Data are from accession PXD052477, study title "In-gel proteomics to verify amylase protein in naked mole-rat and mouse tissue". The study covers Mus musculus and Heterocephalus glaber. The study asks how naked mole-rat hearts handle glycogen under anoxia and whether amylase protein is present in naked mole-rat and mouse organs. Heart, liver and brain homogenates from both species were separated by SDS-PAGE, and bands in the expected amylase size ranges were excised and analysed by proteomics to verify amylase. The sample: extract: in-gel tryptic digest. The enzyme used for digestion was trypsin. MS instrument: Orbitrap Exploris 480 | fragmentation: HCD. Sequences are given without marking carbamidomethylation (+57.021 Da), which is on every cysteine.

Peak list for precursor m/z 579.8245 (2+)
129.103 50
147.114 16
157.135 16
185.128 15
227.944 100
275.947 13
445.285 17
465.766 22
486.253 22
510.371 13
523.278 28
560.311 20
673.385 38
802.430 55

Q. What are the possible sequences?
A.
  LDKELDQAVK (very strong)

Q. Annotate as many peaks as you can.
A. y1 at 147.114; y4 at 445.285; y5 at 560.311; y6 at 673.385; y7 at 802.430; y8++ at 465.766; y9++ at 523.278; b4 at 486.253; y1-H2O at 129.103

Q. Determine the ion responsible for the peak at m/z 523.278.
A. The peak at m/z 523.278 belongs to y9++, i.e. the last 9 residues (DKELDQAVK), charge 2+.

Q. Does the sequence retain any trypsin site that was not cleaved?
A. 1, namely after K3.

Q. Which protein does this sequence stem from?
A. Tetratricopeptide repeat protein 38 (Ttc38, A0AAX6T164, Heterocephalus glaber), residues 85 to 94.

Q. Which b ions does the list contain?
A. b4.